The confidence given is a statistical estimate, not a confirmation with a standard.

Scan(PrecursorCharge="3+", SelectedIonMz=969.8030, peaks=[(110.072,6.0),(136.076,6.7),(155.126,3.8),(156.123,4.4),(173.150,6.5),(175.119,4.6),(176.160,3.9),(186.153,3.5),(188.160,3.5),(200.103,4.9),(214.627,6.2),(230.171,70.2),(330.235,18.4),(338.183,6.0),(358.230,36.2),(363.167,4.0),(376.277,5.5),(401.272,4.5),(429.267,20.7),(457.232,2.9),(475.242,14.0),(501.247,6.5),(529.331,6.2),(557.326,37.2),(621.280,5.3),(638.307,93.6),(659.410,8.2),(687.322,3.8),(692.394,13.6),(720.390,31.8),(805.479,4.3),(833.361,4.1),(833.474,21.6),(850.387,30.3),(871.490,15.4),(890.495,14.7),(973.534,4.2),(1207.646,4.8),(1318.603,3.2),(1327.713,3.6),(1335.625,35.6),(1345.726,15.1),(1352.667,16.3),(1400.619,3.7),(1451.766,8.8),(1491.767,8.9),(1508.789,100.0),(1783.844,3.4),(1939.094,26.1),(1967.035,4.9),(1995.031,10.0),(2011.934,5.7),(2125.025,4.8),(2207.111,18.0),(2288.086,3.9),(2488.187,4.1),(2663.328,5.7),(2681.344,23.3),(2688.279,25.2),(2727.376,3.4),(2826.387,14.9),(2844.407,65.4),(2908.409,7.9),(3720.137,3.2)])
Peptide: [TMT6plex]-QAQYLGM[Oxidation]SC[Carbamidomethyl]DGPFK[TMT6plex]PDHYRY, secure, 99%
PTMs: a TMT 6/10/11-plex tag on the N-terminus, oxidation on M7, carbamidomethylation on C9 and a TMT 6/10/11-plex tag on K14
Mass error: -0.5 ppm
Intensity explained: 64%
Bond coverage: 14 of 19
Species: Homo sapiens
Neutral mass: 2906.387 Da
Peak identities: H immonium = 110.072; Y immonium = 136.076; int. AQ = 200.103; tag ion = 230.171; a1 = 330.235; y2 = 338.183; b1 = 358.230; int. AQY = 363.167; a2 = 401.272; b2 = 429.267; int. HYR = 457.232; y3 = 501.247; a3 = 529.331; b3 = 557.326; y4-NH3 = 621.280; y4 = 638.307; int. GPFK[TMT6plex] = 659.410; a4 = 692.394; b4 = 720.390; a5 = 805.479; y6-NH3 = 833.361; b5 = 833.474; y6 = 850.387; b6 = 890.495; b7-CH4SO = 973.534; y7 = 1207.646; b10-CH4SO = 1335.625; y9 = 1451.766; y10-NH3 = 1491.767; y10 = 1508.789; y12 = 1783.844

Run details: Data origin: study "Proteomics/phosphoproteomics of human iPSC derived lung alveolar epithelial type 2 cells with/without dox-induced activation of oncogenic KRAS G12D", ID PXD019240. Origin (species): Homo sapiens. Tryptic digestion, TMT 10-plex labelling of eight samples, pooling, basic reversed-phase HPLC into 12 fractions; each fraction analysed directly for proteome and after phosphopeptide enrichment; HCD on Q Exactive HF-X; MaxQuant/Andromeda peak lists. Sample conditions: strain: iPSC line with NKX2-1 GFP and SFTPC tdTomato reporters; material: iPSC-derived alveolar epithelial type 2 cells; genotype: doxycycline-inducible KRAS G12D in AAVS1; extract: whole proteome; tmt mix: doxycycline vs vehicle. The proteins underwent trypsin digestion. MS used: Q Exactive HF-X. Fragments with a clear isotope pattern were recalculated as singly charged ions.